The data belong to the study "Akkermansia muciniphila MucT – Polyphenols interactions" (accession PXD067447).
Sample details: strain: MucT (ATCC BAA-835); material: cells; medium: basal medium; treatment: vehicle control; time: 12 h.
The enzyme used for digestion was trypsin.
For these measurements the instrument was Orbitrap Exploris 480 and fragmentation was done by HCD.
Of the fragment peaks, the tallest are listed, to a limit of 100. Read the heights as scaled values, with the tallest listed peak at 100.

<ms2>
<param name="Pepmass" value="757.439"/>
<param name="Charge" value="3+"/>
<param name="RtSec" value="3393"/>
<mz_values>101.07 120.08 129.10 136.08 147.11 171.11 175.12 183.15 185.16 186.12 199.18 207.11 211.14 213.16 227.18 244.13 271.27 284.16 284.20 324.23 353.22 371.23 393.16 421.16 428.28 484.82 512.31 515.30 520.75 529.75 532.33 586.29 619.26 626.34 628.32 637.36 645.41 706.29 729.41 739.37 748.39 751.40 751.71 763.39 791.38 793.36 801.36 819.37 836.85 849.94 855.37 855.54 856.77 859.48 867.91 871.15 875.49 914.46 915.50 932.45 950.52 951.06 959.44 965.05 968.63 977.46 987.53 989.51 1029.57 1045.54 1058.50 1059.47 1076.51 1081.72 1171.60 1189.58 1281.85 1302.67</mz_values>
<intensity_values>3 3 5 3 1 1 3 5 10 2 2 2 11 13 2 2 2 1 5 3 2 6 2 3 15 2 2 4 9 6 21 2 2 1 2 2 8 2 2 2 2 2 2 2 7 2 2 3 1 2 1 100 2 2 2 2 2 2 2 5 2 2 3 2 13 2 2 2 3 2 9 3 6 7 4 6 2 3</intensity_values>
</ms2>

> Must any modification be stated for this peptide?
Modifications to report: none.

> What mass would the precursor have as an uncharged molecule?
Multiplying (m/z − 1.00728) by 3 gives a neutral mass of 2269.295 Da.

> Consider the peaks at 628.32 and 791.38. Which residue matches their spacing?
The spacing comes out at 163.06. That corresponds to tyrosine (Y), residue mass 163.06.

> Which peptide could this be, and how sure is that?
IVASPGCYPTSILLPLIPLFR - 99%

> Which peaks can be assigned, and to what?
ion	m/z
y1	175.12
y4	532.33
y5	645.41
y7	855.54
y7++	428.28
y8	968.63
y8++	484.82
y9	1081.72
y11	1281.85
y19++	1029.57
b2	213.16
b3	284.20
b4	371.23
b7	628.32
b8	791.38
b11	1076.51
b12	1189.58
b13	1302.67
y4-NH3	515.30
b4-H2O	353.22
b11-H2O	1058.50
b12-H2O	1171.60
a2	185.16
int(VA)	171.11
int(LP-CO)	183.15
int(IL-CO)	199.18
int(LP)	211.14
int(IL)	227.18
int(LLP)	324.23
int(PGCY)	421.16
int(PTSIL)	512.31
int(PGCYPT)	619.26
imm F	120.08
imm Y	136.08

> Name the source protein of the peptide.
N-acetyl-gamma-glutamyl-phosphate reductase (argC, B2UKZ6), residues 149 to 169.